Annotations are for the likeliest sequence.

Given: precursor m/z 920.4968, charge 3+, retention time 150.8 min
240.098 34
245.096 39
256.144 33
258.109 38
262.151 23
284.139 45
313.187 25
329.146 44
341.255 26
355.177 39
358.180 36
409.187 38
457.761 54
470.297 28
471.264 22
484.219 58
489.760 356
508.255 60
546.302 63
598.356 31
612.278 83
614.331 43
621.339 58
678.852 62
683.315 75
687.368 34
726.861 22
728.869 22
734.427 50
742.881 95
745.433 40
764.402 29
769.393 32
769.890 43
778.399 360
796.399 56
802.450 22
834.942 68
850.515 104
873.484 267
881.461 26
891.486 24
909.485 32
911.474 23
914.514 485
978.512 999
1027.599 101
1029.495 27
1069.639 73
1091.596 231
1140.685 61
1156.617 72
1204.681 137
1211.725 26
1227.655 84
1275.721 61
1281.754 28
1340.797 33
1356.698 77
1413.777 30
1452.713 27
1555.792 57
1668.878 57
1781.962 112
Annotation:
| m/z | ion |
|---|---|
| 262.15 | y2 |
| 409.19 | y3 |
| 508.26 | y4 |
| 621.34 | y5 |
| 734.43 | y6 |
| 881.46 | y7 |
| 978.51 | y8 |
| 489.76 | y8^2+ |
| 1091.60 | y9 |
| 546.30 | y9^2+ |
| 1204.68 | y10 |
| 1275.72 | y11 |
| 341.26 | b3 |
| 470.30 | b4 |
| 598.36 | b5 |
| 802.45 | b7 |
| 873.48 | b8 |
| 1156.62 | b10 |
| 1227.66 | b11 |
| 614.33 | b11^2+ |
| 1356.70 | b12 |
| 678.85 | b12^2+ |
| 742.88 | b13^2+ |
| 1555.79 | b14 |
| 778.40 | b14^2+ |
| 1668.88 | b15 |
| 834.94 | b15^2+ |
| 1781.96 | b16 |
| 891.49 | b16^2+ |
| 914.51 | y8-CH4SO |
| 457.76 | y8-CH4SO^2+ |
| 1027.60 | y9-CH4SO |
| 1140.69 | y10-CH4SO |
| 1211.73 | y11-CH4SO |
| 769.39 | b14-H2O^2+ |
| 769.89 | b14-NH3^2+ |
| 240.10 | internal EQ-H2O |
| 245.10 | internal PM(ox) |
| 256.14 | internal PW-CO |
| 258.11 | internal EQ |
| 284.14 | internal PW |
| 313.19 | internal QAI |
| 329.15 | internal AEQ |
| 355.18 | internal APW |
| 358.18 | internal IPM(ox) |
| 471.26 | internal IIPM(ox) |
| 484.22 | internal PWAE |
| 612.28 | internal PWAEQ |
| 683.32 | internal PWAEQA |
Plausible peptides:
1. KLVEQFGAPWAEQAIIPM(ox)ILVM(ox)SR (prob. 0.99)
Modified residues: oxidation on M18 and oxidation on M22 | Elemental formula: C126H203N31O34S2 | Calculated mass: 2758.4550 Da | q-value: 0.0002 | Organism: Drosophila melanogaster | Precursor neutral mass: 2758.469 Da

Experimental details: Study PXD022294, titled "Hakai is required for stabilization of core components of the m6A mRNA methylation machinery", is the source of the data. This one is from Drosophila melanogaster. The sample: strain: S2R+; material: cells; silac mix: Hakai knockdown (heavy) vs lacZ control knockdown (light), forward. Proteins were digested with trypsin. The spectra come from Q Exactive Plus, and fragmentation was by HCD.